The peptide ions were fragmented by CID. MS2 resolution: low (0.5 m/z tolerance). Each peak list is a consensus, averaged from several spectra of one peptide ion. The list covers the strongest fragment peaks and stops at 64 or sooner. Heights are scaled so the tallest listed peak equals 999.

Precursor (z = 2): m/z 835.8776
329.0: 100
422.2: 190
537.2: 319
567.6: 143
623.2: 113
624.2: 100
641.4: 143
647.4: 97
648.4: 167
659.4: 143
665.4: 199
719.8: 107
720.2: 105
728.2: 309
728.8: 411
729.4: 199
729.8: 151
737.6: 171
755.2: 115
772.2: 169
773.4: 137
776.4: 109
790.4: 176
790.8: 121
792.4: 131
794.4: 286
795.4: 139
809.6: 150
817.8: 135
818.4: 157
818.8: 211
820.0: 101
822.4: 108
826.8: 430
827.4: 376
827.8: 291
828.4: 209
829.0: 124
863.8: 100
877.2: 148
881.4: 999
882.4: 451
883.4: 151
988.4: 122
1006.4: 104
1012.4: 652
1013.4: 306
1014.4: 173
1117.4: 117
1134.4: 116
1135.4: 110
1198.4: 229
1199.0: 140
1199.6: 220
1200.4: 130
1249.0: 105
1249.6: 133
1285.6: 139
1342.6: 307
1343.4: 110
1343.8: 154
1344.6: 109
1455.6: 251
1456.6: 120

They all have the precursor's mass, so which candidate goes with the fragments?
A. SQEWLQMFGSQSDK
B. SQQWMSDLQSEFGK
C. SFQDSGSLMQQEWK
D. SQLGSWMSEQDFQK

SQLGSWMSEQDFQK, listed as D. Matched b and y ions per candidate: 4 for A, 5 for B, 2 for C and 19 for D.

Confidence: 99%
Peak assignments: [(422.2, "y3"), (537.2, "y4"), (659.4, "b6"), (665.4, "y5"), (728.8, "y12^2+"), (790.4, "b7"), (792.4, "y13^2+"), (794.4, "y6"), (795.4, "y6 isotope"), (826.8, "p-H2O^2+"), (881.4, "y7"), (882.4, "y7 isotope"), (988.4, "b9-H2O"), (1006.4, "b9"), (1012.4, "y8"), (1013.4, "y8 isotope"), (1117.4, "b10-NH3"), (1134.4, "b10"), (1198.4, "y9"), (1249.6, "b11"), (1285.6, "y10"), (1342.6, "y11"), (1343.4, "y11 isotope"), (1455.6, "y12"), (1456.6, "y12 isotope")]